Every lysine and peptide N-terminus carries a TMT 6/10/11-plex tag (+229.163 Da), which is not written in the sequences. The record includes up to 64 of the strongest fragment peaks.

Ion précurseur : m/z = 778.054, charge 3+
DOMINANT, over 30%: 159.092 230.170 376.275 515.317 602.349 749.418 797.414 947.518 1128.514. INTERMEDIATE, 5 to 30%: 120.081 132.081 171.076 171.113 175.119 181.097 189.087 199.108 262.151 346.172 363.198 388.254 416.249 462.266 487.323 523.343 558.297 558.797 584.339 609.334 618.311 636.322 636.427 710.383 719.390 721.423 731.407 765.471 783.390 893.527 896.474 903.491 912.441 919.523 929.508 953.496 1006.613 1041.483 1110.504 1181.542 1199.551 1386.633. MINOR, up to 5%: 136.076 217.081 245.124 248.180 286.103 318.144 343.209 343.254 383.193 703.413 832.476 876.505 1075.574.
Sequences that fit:
#1 WVSFPTWASEDSTFVTSR: near certain, 99%
Modifications: only the fixed ones | Elemental formula: C105[13C]4H155N24[15N]O32 | Explained intensity: 75% | Bond coverage: 16 of 17 | Taxon: Drosophila melanogaster | Measured neutral mass: 2331.140 Da
Interpreted peaks: imm(W) at 159.092, b4 at 749.418, b3 at 602.349, intact tag at 230.170, y7 at 797.414, y10 at 1128.514, b6 at 947.518, b2 at 515.317, b6-H2O at 929.508, b4-H2O at 731.407, b1 at 416.249, y8 at 912.441, y11 at 1199.551, imm(F) at 120.081, y1 at 175.119, b3-H2O at 584.339, a4 at 721.423, y5 at 609.334, y3 at 363.198, y9 at 1041.483, y6 at 710.383, y4 at 462.266, y2 at 262.151, internal-PT-CO at 171.113, internal-PT at 199.108, internal-PT-H2O at 181.097, y10-H2O at 1110.504, a1 at 388.254, internal-ST at 189.087, a6 at 919.523, y11-H2O at 1181.542, y3-NH3 at 346.172, a2 at 487.323, internal-ST-H2O at 171.076, internal-SE at 217.081, y2-NH3 at 245.124

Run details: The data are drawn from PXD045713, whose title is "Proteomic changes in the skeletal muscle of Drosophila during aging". Taxonomy: Drosophila melanogaster. Sample details: run type: fraction series; strain: w1118; material: thorax (skeletal muscle), male; mixed conditions: age 1 week and 8 weeks; fraction: 9. Digestion protease: trypsin. MS2 spectra: HCD, acquired on Orbitrap Fusion.